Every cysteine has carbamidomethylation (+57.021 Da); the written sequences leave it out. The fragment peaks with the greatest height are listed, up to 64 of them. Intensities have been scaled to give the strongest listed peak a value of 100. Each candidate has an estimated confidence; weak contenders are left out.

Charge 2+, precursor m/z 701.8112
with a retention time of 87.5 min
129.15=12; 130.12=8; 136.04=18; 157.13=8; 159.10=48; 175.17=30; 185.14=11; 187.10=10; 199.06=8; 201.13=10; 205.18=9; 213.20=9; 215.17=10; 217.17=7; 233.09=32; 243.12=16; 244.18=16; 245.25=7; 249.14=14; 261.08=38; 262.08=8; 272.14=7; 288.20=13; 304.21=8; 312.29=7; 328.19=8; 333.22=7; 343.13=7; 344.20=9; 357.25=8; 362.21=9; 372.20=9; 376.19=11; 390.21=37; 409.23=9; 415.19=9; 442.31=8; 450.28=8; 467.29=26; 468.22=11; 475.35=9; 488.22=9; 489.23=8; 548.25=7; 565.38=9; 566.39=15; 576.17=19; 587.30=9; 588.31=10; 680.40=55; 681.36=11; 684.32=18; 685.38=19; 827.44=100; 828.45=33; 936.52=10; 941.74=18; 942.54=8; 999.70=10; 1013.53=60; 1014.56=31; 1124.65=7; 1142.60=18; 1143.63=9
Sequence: [+27.9949]-TMEWFNVYER 0.80
Observed mass: 1401.608 Da
Peaks accounted for:
827.44  y6
1013.53  y7
680.40  y5
159.10  W immonium
261.08  b2
390.21  b3
828.45  y6 iso1
233.09  a2
1014.56  y7 iso1
175.17  y1
467.29  y3
576.17  b4
136.04  Y immonium
1142.60  y8
243.12  b2-H2O
566.39  y4
681.36  y5 iso1
468.22  y3 iso1
936.52  b7
1143.63  y8 iso1
362.21  a3
372.20  b3-H2O
450.28  y3-NH3
130.12  b1
157.13  y1-H2O
304.21  y2
1124.65  y8-H2O

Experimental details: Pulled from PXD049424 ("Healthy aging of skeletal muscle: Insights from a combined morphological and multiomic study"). Organism(s): Homo sapiens. Cryosections lysed in SDS buffer with sonication, reduced (TCEP), alkylated (IAA), S-Trap trypsin digestion; nano-LC C18 120 min gradient, DIA acquisition on Orbitrap with iRT standards; MaxQuant library-based LFQ. The sample: material: skeletal muscle biopsy; clinical group: healthy (no neuromuscular disorder); extract: whole tissue protein lysate, tryptic digest. Digestion was done with trypsin. Note that the data were acquired on Orbitrap Fusion Lumos with HCD fragmentation. Expect fragment mass errors of up to 0.5 m/z.